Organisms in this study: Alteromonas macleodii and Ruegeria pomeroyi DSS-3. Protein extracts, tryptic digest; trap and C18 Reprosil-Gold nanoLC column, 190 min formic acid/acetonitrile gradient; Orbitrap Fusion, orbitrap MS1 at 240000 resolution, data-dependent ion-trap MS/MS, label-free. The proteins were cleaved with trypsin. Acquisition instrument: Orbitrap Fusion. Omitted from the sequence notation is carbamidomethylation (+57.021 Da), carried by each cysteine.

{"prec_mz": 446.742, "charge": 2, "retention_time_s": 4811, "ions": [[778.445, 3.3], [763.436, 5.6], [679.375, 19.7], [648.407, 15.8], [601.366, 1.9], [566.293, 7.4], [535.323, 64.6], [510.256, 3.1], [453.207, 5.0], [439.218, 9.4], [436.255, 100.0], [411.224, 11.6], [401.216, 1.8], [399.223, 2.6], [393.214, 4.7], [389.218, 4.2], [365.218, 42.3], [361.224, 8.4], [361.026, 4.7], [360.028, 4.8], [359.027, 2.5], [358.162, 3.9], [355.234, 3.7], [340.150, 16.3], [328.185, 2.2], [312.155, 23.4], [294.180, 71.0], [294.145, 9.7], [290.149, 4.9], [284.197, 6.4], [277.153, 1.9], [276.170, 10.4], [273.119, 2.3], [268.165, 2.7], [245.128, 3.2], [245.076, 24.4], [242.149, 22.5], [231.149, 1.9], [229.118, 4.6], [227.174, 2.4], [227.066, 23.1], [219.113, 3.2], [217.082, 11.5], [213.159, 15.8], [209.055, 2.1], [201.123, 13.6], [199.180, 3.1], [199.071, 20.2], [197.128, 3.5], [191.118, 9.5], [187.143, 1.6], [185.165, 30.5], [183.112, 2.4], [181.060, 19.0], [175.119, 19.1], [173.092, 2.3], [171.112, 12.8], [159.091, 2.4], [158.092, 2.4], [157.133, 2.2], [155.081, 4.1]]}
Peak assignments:
y2 +FK 294.180
y3 +A 365.218
y4 +A 436.255
y5 +V 535.323
y5(2+) 268.165
y6 +I 648.407
y7 +D 763.436
b2 +ED 245.076
b3 +I 358.162
y2-H2O 276.170
y2-NH3 277.153
b2-H2O 227.066
b3-H2O 340.150
b4-H2O 439.218
b5-H2O 510.256
a2 217.082
int. VA 171.112
int. AF-CO 191.118
int. DI-CO 201.123
int. AF 219.113
int. DI 229.118
int. VAA 242.149
int. IVA 284.197
int. AAF 290.149
int. DIV 328.185
int. IVAA 355.234
int. VAAF 389.218
int. DIVA 399.223
Possible identities:
#1 EDIVAAFK, probability 99%
Modified residues: none; Molecular formula: C41H65N9O13; Monoisotopic mass: 891.4702 Da; From protein: Peptidase, M16 family (SPO3370, Q5LN42); Location: 190-197; Protein's organism: Ruegeria pomeroyi; Precursor neutral mass: 891.469 Da
Looks chimeric with: IVLLYDR (2+), giving y1 175.119, b2 213.159, y3 453.207, y4 566.293, y5 679.375, y6 778.445